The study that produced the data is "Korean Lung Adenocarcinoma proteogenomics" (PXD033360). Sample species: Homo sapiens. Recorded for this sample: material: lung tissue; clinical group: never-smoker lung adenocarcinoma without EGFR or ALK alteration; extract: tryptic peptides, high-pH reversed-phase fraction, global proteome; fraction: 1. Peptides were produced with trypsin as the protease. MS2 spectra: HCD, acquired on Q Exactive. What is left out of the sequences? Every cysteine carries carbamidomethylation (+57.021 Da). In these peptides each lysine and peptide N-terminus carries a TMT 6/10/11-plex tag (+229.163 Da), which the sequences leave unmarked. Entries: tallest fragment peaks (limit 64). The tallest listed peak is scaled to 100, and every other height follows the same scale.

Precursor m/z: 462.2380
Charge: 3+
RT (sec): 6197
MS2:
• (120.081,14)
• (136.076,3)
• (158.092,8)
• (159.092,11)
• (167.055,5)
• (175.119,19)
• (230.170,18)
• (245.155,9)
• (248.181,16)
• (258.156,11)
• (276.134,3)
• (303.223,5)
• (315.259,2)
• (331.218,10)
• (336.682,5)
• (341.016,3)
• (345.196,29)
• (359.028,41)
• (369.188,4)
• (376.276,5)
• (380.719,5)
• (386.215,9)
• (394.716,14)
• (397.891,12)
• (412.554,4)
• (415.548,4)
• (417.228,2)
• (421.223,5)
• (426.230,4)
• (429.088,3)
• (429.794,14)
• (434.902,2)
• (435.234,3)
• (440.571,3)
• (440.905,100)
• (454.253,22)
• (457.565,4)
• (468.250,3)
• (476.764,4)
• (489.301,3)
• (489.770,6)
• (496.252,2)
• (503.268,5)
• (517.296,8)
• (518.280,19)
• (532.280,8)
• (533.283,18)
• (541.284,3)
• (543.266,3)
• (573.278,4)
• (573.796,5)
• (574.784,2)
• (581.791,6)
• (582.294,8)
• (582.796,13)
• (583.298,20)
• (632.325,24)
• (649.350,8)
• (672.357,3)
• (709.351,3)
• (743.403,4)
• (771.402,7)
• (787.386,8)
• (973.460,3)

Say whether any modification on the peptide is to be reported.
Affirmative: oxidation on M7.

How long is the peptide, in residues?
The peptide is 8 residues long.

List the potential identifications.
TWDRFQM(+15.99)R [0.99]

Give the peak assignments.
y1 175.119 | b1 331.218 | b2 517.296 | b3 632.325 | b4²⁺ 394.716 | b5²⁺ 468.250 | b6²⁺ 532.280 | y1-NH3 158.092 | y2-CH4SO 258.156 | y3-CH4SO 386.215 | y4-CH4SO 533.283 | b4-NH3 771.402 | a1 303.223 | a2 489.301 | precursor-CH4SO³⁺ 440.905 | immonium F 120.081 | immonium W 159.092 | intact tag 230.170

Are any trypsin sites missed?
The enzyme failed to cut after R4, giving a count of 1.

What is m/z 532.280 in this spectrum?
That peak, m/z 532.280, is b6²⁺: the first 6 residues (TWDRFQ), charge 2+.

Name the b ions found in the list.
b1, b2, b3, b4, b5 and b6.

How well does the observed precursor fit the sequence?
Calculated m/z 462.2380 implies an error of +0.1 ppm.